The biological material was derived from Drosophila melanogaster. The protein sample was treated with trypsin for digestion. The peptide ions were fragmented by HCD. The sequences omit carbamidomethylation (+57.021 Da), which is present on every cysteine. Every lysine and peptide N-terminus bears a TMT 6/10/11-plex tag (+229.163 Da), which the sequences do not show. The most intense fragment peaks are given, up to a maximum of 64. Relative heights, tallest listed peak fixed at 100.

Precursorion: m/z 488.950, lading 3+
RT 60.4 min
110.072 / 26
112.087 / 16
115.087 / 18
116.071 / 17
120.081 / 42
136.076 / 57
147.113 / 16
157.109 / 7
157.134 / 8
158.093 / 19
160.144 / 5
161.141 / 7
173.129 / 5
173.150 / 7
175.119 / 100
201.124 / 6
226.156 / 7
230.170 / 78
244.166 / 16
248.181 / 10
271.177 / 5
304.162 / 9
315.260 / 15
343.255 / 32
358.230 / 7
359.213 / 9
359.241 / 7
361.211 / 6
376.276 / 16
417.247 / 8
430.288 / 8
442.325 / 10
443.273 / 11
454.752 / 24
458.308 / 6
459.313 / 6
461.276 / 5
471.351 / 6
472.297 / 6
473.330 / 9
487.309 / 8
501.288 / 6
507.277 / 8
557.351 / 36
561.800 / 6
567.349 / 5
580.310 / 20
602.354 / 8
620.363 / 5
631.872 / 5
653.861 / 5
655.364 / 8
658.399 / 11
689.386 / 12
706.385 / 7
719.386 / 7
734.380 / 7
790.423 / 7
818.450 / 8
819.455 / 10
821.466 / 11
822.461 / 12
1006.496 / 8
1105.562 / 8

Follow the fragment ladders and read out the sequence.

The precursor, m/z 488.950 with charge state 3+, has neutral mass 1463.828 Da.

From the C-terminus, the y series, with water plus one proton (19.018) as its origin:
y1 175.119: +156.101 = R
y2 304.162: +129.043 = E
y3 417.247: +113.085 = L/I
y4 580.310: +163.063 = Y
Remaining mass between the last y ion and MH+: 884.53 = a gap of unknown composition

In the b series, reading runs from the N-terminus and begins at a proton (1.007):
b1 343.255: +342.248 = L/I with the terminal +229.16
b2 442.325: +99.070 = V
b3 557.351: +115.026 = D
b4 658.399: +101.048 = T

Given the precursor mass, the b ion at 658.399 and the y ion at 580.310 break bonds that are 227.13 apart: a gap (could be A + R, or L/I + N, or Q + V, in either order)

Result: LVDT[227.13]YLER, incomplete where a mass is shown. L stands for leucine or isoleucine, which have the same mass.

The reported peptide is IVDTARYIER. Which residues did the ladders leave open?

AR accounts for the 227.13 gap (calc. 227.138).
Calculated mass 1463.830 Da; observed 1463.828 Da.

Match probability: 0.99
Peak identities: 112.087 is R-NH3 immonium | 136.076 is Y immonium | 157.109 is y1-H2O | 158.093 is y1-NH3 | 175.119 is y1 | 230.170 is cleaved tag | 304.162 is y2 | 315.260 is a1 | 343.255 is b1 | 417.247 is y3 | 442.325 is b2 | 443.273 is b6²⁺ | 454.752 is y7²⁺ | 557.351 is b3 | 561.800 is y9²⁺ | 580.310 is y4 | 658.399 is b4 | 719.386 is y5-NH3 | 790.423 is y6-NH3 | 1006.496 is y8-NH3 | 1105.562 is y9-NH3